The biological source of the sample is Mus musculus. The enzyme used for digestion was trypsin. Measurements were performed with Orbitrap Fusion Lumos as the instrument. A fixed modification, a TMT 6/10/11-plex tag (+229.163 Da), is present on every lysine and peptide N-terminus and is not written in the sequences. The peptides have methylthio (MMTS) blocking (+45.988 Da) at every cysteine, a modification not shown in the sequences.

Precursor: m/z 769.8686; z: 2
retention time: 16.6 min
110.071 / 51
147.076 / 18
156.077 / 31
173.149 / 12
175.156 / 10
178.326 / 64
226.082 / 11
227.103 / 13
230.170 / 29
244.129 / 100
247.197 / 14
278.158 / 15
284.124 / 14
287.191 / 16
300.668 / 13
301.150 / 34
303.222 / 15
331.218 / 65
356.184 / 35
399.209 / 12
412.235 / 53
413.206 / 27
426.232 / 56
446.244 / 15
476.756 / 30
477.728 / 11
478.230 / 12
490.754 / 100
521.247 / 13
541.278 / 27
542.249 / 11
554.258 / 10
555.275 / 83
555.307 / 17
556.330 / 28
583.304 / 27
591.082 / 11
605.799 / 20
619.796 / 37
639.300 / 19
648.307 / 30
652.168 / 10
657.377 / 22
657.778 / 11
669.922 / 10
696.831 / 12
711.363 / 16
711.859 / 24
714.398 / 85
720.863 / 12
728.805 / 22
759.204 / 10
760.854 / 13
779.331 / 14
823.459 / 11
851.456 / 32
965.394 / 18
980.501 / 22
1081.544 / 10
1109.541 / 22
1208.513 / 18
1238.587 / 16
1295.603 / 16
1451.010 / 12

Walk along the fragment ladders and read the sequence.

At charge 2+, a precursor m/z of 769.8686 gives a neutral mass of 1537.723 Da.

The y series is read from the C-terminus and starts from water plus a proton (19.018):
y1 147.076: +128.058 = Q
y2 244.129: +97.053 = P
y3 301.150: +57.021 = G
y 1208.513: +907.363 = residues not identified by this step
Step from the final y ion to the whole peptide (MH+): 330.22 = T with the terminal +229.16

b-ion ladder, read starting at the N-terminus, from a single proton (1.007):
b1 331.218: +330.211 = T with the terminal +229.16
b 556.330: +225.112 = a gap that could be P + Q
b 657.377: +101.047 = T
b 714.398: +57.021 = G
b 851.456: +137.058 = H
b 980.501: +129.045 = E
b 1109.541: +129.040 = E
b 1238.587: +129.046 = E
b 1295.603: +57.016 = G
Gap between the last b ion and the whole peptide (MH+, less water): 225.12 = a gap that could be P + Q

Together the steps give T(225.112 Da)TGHEEEGPQ, with each open stretch written as its mass.

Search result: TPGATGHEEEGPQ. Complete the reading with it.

225.112: PGA, 225.111 by calculation
Whole peptide: calculated 1537.721 Da, measured 1537.723.

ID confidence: 0.99
Assignments:
110.07 → Imm-H
147.08 → y1
227.10 → y2-NH3
230.17 → whole tag
244.13 → y2
284.12 → y3-NH3
301.15 → y3
303.22 → a1
331.22 → b1
426.23 → b7²⁺
490.75 → b8²⁺
521.25 → internal PGATGH
555.28 → b9²⁺
556.33 → b4
619.80 → b10²⁺
639.30 → b11-H2O²⁺
648.31 → b11²⁺
657.38 → b5
696.83 → b12²⁺
714.40 → b6
823.46 → a7
851.46 → b7
965.39 → y9-H2O
980.50 → b8
1081.54 → a9
1109.54 → b9
1208.51 → y12
1238.59 → b10
1295.60 → b11